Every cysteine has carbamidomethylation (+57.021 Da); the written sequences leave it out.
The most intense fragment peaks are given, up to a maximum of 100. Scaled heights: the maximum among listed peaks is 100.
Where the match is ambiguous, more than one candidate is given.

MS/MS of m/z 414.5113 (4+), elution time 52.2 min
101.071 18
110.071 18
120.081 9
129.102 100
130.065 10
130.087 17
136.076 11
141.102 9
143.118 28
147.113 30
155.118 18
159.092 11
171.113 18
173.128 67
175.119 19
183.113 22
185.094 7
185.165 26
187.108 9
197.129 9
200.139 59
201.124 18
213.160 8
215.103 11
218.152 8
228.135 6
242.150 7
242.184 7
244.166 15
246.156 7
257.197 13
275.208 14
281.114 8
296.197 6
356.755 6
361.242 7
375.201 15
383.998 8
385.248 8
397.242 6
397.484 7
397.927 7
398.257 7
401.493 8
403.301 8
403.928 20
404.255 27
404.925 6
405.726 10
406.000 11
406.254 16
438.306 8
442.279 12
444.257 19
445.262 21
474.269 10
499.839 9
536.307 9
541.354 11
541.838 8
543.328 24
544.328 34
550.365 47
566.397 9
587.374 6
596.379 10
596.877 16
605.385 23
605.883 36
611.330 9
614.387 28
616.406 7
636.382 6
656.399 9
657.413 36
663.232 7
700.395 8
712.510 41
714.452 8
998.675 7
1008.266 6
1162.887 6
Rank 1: NLSLQTGTKPVLKKK [99%]
Modified residues: none | Chemical formula: C74H135N21O21 | Precursor error: +1.2 ppm | Explained intensity: 37% | Protein: Cytochrome b-c1 complex subunit 1, mitochondrial (COR1, P07256) | Position in protein: 227-241 | Precursor neutral mass: 1654.016 Da | Order taken from the database: N1-L2, S3-L4, G7-K9, P10-L12
Matched peaks: 101.071 -> immonium Q; 129.102 -> y1-H2O; 130.087 -> y1-NH3; 147.113 -> y1; 200.139 -> a2; 228.135 -> b2; 257.197 -> y2-H2O; 275.208 -> y2; 356.755 -> y6++; 403.301 -> y3; 438.306 -> int KPVL; 499.839 -> y9++; 541.354 -> y10-H2O++; 550.365 -> y10++; 605.385 -> y11-H2O++; 605.883 -> y11-NH3++; 614.387 -> y11++; 712.510 -> y6; 714.452 -> y13++; 998.675 -> y9

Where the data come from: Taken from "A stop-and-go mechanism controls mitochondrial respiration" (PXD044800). Species sampled: Saccharomyces cerevisiae. Experimental condition: material: mitochondria. The digest was prepared with trypsin. Acquired on Orbitrap Exploris 480.